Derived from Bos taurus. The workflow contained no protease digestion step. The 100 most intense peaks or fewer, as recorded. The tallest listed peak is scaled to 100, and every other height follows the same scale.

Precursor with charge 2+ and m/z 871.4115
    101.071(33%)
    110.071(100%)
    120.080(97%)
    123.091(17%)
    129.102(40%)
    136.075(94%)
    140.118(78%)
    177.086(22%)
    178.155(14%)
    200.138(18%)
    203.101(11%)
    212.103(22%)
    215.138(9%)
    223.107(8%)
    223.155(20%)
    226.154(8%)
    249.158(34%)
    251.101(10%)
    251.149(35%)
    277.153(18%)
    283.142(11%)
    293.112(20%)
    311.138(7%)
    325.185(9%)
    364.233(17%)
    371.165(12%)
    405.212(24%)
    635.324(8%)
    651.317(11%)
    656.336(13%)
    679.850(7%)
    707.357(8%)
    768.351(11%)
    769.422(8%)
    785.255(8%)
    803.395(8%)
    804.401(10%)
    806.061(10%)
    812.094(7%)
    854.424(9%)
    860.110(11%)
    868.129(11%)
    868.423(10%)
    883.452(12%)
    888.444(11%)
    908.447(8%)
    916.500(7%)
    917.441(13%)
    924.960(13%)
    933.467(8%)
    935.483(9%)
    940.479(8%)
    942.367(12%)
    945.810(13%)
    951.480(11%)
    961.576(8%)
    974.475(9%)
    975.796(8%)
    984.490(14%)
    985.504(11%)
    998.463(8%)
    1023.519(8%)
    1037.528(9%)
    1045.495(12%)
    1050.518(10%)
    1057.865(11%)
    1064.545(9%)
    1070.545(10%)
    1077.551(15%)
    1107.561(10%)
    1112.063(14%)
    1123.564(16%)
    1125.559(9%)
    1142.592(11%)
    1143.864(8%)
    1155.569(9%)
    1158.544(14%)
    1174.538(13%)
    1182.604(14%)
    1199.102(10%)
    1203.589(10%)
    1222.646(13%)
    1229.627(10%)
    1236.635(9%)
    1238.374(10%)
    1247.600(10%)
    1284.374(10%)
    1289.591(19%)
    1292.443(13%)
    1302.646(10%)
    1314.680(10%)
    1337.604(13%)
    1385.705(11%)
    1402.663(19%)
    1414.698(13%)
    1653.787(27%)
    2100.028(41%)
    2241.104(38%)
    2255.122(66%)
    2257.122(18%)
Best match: YIQYEAFKDMLYSA - 99%
Mods: none
Error: +0.9 ppm
Explained intensity: 25%
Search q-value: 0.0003
Order not fixed by the main ion series: Y1-I2, F7-D9, S13-A14
Assigned peaks: 101.071 imm Q | 120.080 imm F | 136.075 imm Y | 177.086 y2 | 249.158 a2 | 277.153 b2 | 405.212 b3 | 768.351 b6 | 1045.495 y9 | 1158.544 b9 | 1174.538 y10 | 1289.591 b10 | 1337.604 y11 | 1402.663 b11